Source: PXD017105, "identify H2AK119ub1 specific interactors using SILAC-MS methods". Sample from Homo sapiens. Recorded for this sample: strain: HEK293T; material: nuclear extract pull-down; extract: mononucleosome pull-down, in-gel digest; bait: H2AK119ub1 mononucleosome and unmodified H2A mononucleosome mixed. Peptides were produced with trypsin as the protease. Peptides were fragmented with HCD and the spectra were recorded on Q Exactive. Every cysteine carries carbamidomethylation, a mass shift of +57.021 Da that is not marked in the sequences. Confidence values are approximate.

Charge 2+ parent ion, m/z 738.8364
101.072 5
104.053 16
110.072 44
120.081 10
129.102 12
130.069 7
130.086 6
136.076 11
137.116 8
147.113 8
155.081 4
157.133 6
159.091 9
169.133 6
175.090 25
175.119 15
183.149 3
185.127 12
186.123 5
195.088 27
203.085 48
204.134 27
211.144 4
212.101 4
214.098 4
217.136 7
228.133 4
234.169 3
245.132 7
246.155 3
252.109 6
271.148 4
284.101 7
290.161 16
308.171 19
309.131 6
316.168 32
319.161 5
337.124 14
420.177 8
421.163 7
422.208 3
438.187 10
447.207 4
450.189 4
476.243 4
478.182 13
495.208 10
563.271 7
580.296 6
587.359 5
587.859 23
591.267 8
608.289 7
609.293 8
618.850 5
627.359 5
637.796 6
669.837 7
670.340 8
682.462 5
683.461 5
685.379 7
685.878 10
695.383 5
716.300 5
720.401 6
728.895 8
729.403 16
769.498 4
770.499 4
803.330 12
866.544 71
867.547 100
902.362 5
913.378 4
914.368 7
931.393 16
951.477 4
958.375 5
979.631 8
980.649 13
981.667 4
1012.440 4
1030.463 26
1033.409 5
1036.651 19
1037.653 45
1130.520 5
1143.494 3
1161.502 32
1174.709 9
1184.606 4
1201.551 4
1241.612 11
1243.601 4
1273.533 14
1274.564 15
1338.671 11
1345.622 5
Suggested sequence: MAIMVQSPMFDGK + a sodium ion in place of a proton (+21.982 Da) (site open) - 0.90
Protein: Poly [ADP-ribose] polymerase 1 (PARP1, P09874); Location: 35-47; Protein's organism: Homo sapiens; Precursor neutral mass: 1475.658 Da
Fragment annotation:
Imm-Q 101.072
Imm-M 104.053
Imm-F 120.081
y1-H2O 129.102
y1-NH3 130.086
y1 147.113
a2 175.090
y2-H2O 186.123
b2 203.085
y2 204.134
b3 316.168
b4 447.207
y11++ 637.796
y6 716.300
y7 803.330
y8-H2O 913.378
y8-NH3 914.368
y8 931.393
y9-H2O 1012.440
y9 1030.463
y10-H2O 1143.494
y10 1161.502
b11 1273.533
y12 1345.622